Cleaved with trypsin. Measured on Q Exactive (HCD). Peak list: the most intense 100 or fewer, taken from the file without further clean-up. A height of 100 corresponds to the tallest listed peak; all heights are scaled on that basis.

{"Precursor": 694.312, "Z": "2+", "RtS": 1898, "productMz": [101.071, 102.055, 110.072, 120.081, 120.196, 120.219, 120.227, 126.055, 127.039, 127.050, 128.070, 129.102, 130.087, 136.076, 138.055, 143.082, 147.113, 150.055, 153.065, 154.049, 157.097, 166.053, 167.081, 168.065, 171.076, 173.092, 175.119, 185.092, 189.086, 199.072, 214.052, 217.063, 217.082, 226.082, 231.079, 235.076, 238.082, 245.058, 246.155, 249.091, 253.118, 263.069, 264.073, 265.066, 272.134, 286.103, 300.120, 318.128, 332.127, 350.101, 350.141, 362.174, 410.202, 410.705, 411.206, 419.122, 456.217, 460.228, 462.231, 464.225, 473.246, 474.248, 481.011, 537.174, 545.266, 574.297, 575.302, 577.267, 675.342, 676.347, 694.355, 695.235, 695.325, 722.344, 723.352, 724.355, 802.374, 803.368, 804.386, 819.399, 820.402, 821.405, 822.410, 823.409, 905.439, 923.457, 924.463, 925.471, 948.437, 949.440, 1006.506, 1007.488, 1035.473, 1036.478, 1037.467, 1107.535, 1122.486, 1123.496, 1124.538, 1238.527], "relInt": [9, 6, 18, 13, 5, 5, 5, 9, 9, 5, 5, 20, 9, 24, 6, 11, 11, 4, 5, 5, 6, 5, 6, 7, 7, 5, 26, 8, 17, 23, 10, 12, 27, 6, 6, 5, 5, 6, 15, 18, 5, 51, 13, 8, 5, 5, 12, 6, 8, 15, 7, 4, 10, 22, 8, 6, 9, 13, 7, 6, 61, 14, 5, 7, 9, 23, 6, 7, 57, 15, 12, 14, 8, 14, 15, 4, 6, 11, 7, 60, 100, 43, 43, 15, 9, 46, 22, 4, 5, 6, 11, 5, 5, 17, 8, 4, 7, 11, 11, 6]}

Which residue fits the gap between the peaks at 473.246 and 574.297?
The gap comes to 101.051. The residue that fits is threonine (T), residue mass 101.048.

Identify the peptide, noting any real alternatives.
{"SETM[+15.9949]TFTTPSNR": "99%"}

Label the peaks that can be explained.
y1 175.12 | y4 473.25 | y5 574.30 | y6 675.34 | y8 923.46 | y8^2 462.23 | b2 217.08 | b3 318.13 | y2-NH3 272.13 | y4-NH3 456.22 | y8-H2O 905.44 | y10-CH4SO 1107.54 | y10-H2O^2 577.27 | b2-H2O 199.07 | b3-H2O 300.12 | a2 189.09 | internal TM[+15.9949]T-H2O 332.13 | internal TM[+15.9949]T 350.14 | Imm-E 102.06 | Imm-F 120.08 | y4 iso1 474.25 | y5 iso1 575.30 | y6 iso1 676.35 | y8 iso1 924.46 | y8 iso2 925.47

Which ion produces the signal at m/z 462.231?
m/z 462.231, ion y8^2, the last 8 residues (TFTTPSNR), charge 2+.

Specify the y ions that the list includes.
y1, y4, y5, y6 and y8.